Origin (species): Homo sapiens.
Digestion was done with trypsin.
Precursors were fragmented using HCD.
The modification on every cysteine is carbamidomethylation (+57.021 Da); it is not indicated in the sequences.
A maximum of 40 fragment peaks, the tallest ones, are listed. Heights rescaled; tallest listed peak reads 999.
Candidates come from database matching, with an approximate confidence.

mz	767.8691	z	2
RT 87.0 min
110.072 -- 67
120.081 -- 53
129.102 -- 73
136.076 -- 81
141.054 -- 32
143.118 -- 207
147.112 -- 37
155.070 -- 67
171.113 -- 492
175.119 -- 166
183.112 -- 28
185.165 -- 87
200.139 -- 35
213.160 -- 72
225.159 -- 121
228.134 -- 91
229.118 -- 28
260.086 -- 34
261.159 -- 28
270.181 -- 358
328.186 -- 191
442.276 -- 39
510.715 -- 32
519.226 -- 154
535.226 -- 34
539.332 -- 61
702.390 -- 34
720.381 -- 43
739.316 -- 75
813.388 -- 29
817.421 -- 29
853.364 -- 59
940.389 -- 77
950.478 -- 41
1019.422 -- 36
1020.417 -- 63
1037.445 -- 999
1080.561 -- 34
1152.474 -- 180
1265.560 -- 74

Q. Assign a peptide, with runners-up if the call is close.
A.
  AVVLDPSNGFNMDR	very strong

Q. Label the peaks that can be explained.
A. 175.119 (y1); 535.226 (y4); 739.316 (y6); 853.364 (y7); 940.389 (y8); 1037.445 (y9); 519.226 (y9++); 1152.474 (y10); 1265.560 (y11); 171.113 (b2); 270.181 (b3); 1020.417 (y9-NH3); 510.715 (y9-NH3++); 143.118 (a2); 185.165 (VL-CO internal); 213.160 (VL internal); 229.118 (LD internal); 328.186 (VLD internal); 120.081 (imm. F)